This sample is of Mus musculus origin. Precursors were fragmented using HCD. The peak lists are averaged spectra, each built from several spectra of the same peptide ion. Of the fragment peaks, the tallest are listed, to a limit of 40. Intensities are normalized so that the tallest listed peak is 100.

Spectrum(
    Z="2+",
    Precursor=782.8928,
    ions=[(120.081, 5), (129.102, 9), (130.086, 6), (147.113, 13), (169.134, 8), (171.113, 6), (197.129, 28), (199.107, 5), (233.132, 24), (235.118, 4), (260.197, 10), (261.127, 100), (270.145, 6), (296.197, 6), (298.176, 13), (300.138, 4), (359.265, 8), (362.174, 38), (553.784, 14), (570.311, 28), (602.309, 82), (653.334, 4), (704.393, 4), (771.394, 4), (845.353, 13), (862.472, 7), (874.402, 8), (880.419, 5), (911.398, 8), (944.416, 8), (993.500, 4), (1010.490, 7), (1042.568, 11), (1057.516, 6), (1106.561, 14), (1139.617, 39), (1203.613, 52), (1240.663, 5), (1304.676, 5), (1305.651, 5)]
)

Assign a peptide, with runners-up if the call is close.
M(ox)LTPPM(ox)GTVMDVLK (prob. 0.98)

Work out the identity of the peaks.
y1-18: 129.10
y1-17: 130.09
y1: 147.11
int. TP-28: 171.11
b2-64: 197.13
int. TP: 199.11
a2: 233.13
y2: 260.20
b2: 261.13
b3-64: 298.18
y3: 359.27
b3: 362.17
y10^2+: 553.78
y11-64^2+: 570.31
y11^2+: 602.31
y8: 862.47
y10-64: 1042.57
y10: 1106.56
y11-64: 1139.62
y11: 1203.61
y12-64: 1240.66

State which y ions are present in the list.
y1, y2, y3, y8, y10 and y11.

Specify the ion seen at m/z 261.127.
Assignment for m/z 261.127: b2, i.e. the first 2 residues (ML), charge 1+.